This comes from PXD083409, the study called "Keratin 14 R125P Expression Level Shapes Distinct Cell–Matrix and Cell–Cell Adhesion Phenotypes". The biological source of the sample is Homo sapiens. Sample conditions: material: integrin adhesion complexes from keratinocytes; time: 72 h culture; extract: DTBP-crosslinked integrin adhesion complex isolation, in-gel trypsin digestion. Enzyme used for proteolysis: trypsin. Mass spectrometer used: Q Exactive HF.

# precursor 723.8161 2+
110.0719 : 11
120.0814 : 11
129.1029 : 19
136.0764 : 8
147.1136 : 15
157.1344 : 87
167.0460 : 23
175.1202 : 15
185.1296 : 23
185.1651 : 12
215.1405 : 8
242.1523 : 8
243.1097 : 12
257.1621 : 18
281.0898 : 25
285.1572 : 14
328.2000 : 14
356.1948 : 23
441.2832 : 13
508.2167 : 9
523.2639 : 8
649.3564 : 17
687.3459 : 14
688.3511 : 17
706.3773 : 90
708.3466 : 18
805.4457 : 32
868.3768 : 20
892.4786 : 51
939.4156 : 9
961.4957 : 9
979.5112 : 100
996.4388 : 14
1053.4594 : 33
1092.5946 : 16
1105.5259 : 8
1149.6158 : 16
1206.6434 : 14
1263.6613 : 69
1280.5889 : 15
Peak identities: y1 = 147.1136 | b6 = 708.3466 | b7 = 868.3768 | b8 = 996.4388 | b9 = 1053.4594 | y1-18 = 129.1029
Candidate sequences:
1. EPRNPNC(cam)QGSC(cam)K (prob. 90%)
PTMs: carbamidomethylation on C7 and carbamidomethylation on C11 | Monoisotopic mass: 1445.6140 Da | Share of listed intensity explained: 13% | Backbone bonds with an ion: 5 of 11 | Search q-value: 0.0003 | Residues the ladder does not order: E1-N6, S10-C11